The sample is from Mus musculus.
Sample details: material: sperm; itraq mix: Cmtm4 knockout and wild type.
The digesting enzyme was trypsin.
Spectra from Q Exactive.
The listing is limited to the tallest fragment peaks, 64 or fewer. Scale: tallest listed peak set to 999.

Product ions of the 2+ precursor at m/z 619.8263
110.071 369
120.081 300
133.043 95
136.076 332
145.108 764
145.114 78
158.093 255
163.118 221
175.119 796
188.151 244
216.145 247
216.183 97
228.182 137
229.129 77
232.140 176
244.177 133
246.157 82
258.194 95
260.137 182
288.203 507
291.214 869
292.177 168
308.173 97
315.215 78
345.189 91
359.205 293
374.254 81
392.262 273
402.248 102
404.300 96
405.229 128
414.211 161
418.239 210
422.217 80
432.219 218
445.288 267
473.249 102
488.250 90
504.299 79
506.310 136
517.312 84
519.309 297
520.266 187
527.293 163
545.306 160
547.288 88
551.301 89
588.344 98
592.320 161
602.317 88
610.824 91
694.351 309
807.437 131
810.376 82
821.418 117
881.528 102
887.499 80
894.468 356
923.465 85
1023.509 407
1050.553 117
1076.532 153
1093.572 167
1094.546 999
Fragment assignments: y1 +R 175.119; y2 +A 246.157; y4 +AT 418.239; y5 +E 547.288; y6 +F 694.351; y7 +I 807.437; y8 +S 894.468; y9 +E 1023.509; b1 +(+144.10)-A 216.145; b2 +E 345.189; b3 +S 432.219; b4 +I 545.306; b6 +FE 821.418; y1-NH3 158.093; y2-NH3 229.129; b3-H2O 414.211; b4-H2O 527.293; a1 188.151; a4 517.312; precursor-H2O(2+) 610.824; immonium F 120.081; cleaved tag 145.108
Putative IDs: {"(+144.10)-AESIFEATAR": "99%"}
Elemental formula: C51[13C]3H87N14[15N]O18; Theoretical neutral mass: 1237.6425 Da; Error: -3.6 ppm; Explained intensity: 40%; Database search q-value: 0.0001; From protein: GTP-binding protein 8 (Gtpbp8, Q9CY28); Protein's organism: Mus musculus; Neutral mass: 1237.638 Da; Residues the ladder does not order: A7-T8